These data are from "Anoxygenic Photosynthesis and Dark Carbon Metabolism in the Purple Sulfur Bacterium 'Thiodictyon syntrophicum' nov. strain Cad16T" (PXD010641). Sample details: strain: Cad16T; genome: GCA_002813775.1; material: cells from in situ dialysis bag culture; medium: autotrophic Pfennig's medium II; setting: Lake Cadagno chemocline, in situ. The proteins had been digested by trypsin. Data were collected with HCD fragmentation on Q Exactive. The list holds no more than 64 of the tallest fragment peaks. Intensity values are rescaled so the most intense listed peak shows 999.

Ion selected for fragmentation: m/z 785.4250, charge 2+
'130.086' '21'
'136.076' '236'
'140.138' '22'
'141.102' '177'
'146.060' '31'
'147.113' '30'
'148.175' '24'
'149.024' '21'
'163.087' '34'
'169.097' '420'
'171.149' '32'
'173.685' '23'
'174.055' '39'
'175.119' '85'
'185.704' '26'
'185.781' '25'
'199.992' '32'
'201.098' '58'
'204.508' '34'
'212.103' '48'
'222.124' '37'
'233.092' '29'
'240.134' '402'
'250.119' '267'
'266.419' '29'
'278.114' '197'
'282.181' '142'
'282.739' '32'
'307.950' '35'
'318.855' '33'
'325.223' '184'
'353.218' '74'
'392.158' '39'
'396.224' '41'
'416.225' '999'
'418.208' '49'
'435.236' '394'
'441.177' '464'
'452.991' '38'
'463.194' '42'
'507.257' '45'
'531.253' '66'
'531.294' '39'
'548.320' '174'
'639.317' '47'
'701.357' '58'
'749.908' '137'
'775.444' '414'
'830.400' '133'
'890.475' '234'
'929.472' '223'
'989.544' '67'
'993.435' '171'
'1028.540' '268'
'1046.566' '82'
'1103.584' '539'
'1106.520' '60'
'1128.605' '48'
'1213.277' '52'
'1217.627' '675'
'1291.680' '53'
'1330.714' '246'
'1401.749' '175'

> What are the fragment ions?
- y12, 1217.63
- y11, 1103.58
- b2, 169.10
- y7, 775.44
- b3, 240.13
- y3, 435.24
- y13, 1330.71
- imm(Y), 136.08
- y8, 890.48
- a4, 325.22
- a2, 141.10
- y14, 1401.75
- y4, 548.32
- internal PAL, 282.18
- y15²⁺, 749.91
- y1, 175.12
- y10, 1046.57
- b4, 353.22
- y9, 989.54
- y3-NH3, 418.21
- b6-NH3, 507.26
- internal PALN, 396.22
- y4-NH3, 531.29
- b3-H2O, 222.12

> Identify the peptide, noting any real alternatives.
APALNGGVDGGLLPYR
Confidence: 0.99

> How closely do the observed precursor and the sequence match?
That is an error of +2.8 ppm, since the calculated m/z is 785.4228.

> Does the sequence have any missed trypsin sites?
The peptide contains none.

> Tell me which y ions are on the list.
y1, y3, y4, y7, y8, y9, y10, y11, y12, y13, y14 and y15.